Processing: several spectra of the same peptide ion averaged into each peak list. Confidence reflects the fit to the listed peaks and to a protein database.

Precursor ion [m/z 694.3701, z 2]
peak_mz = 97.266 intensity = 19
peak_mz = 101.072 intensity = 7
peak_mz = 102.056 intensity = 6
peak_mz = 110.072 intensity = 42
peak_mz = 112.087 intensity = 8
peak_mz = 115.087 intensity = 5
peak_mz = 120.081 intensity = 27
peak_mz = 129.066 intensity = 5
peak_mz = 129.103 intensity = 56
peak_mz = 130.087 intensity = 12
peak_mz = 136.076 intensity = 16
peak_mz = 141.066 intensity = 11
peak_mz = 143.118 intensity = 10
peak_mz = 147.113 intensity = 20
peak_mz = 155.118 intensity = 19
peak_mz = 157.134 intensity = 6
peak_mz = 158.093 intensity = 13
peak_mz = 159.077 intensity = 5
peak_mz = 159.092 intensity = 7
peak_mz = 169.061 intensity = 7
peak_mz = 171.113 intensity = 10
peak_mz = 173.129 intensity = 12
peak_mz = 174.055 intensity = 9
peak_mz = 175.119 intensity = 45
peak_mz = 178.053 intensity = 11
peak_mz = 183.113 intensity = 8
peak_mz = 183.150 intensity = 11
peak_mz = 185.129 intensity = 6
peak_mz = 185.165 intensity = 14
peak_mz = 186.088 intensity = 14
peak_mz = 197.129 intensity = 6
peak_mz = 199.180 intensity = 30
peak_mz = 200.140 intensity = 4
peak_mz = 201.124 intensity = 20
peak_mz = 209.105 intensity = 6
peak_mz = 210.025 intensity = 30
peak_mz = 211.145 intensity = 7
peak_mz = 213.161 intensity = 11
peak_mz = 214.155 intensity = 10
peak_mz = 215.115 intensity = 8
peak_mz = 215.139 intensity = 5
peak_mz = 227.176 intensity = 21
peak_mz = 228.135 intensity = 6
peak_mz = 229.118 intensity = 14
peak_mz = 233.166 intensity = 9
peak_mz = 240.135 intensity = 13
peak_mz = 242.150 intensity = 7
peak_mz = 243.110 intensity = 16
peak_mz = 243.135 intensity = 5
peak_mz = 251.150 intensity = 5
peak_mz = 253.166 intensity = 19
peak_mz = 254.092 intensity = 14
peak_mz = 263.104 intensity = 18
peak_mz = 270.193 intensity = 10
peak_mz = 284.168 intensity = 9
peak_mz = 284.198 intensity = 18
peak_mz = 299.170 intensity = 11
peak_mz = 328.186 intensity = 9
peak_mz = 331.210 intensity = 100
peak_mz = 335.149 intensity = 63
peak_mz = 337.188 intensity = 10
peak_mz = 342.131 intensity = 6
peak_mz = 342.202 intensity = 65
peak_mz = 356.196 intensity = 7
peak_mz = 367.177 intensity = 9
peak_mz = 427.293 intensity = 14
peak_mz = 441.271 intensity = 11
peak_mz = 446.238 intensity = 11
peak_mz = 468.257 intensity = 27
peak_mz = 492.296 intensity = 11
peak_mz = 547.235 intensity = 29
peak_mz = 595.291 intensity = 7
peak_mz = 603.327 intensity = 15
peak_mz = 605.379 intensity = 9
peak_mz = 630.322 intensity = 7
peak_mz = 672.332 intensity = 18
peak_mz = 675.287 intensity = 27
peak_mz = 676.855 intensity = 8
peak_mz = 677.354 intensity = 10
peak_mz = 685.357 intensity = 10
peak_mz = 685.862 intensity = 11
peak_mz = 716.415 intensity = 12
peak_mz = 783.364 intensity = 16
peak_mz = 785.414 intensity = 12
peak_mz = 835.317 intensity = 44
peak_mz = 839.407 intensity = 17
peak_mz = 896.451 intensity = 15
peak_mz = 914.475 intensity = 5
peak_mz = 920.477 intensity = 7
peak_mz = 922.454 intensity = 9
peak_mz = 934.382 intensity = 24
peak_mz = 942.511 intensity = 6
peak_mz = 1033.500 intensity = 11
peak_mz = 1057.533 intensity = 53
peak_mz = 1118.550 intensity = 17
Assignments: 175.12 y1 +R | 331.21 y3 +VG | 446.24 y4 +D | 672.33 y6 +PE | 785.41 y7 +L | 1118.55 y10 +GFE | 270.19 b2 +LR | 603.33 b5 +GFE | 716.42 b6 +L | 942.51 b8 +PE | 1057.53 b9 +D | 158.09 y1-17 | 215.12 y2-17 | 896.45 y8-18 | 253.17 b2-17 | 685.86 precursor-17^2+ | 342.13 int PED | 102.06 imm. E | 112.09 imm. R-17 | 120.08 imm. F
Candidate: LRGFELPEDVGR [0.99]
Molecular formula: C61H98N18O19 | Explained intensity: 27% | Bond coverage: 6 of 11 | Protein's organism: Escherichia coli | Order not shown by the fragments: L1-R2, G3-E5, P7-E8, V10-G11

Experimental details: Sample: Escherichia coli. MS2 fragmentation method: HCD.